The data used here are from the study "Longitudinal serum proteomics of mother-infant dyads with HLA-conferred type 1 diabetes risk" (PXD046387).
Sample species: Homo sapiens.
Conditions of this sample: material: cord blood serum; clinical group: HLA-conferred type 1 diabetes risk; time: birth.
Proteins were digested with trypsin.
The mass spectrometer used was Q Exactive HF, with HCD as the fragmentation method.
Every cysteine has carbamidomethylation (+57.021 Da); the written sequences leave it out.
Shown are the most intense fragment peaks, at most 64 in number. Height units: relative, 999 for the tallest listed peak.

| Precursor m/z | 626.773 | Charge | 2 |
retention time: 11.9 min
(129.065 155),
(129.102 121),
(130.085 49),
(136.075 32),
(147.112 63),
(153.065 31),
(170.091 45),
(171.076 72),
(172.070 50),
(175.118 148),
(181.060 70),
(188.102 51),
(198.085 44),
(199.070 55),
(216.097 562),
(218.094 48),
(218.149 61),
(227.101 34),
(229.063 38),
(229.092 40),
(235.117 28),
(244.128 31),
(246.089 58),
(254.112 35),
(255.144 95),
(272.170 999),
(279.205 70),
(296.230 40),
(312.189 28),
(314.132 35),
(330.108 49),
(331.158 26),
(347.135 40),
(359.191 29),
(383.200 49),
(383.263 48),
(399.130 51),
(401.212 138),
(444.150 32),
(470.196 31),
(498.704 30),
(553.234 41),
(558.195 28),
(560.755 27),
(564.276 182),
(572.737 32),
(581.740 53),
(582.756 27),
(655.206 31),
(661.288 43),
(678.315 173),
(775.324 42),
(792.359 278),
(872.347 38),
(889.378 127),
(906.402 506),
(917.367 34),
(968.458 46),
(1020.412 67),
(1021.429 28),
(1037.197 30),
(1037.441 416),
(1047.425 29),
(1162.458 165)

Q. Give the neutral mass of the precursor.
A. Computed: 1251.531 Da. Method: (m/z − 1.00728) × 2.

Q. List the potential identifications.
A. TNMNNNYEPR (high, 99%)

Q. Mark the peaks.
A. 175.118 is y1, 272.170 is y2, 401.212 is y3, 564.276 is y4, 678.315 is y5, 792.359 is y6, 906.402 is y7, 1037.441 is y8, 216.097 is b2, 347.135 is b3, 255.144 is y2-NH3, 383.200 is y3-H2O, 661.288 is y5-NH3, 889.378 is y7-NH3, 1020.412 is y8-NH3, 198.085 is b2-H2O, 199.070 is b2-NH3, 330.108 is b3-NH3, 444.150 is b4-NH3, 558.195 is b5-NH3, 188.102 is a2, 218.094 is int. NM-CO, 227.101 is int. EP, 229.092 is int. NN, 246.089 is int. NM, 136.075 is imm(Y)

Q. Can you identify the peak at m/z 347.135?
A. m/z 347.135 is due to b3, that is, the first 3 residues (TNM), charge 1+.

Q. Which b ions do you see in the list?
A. b2 and b3.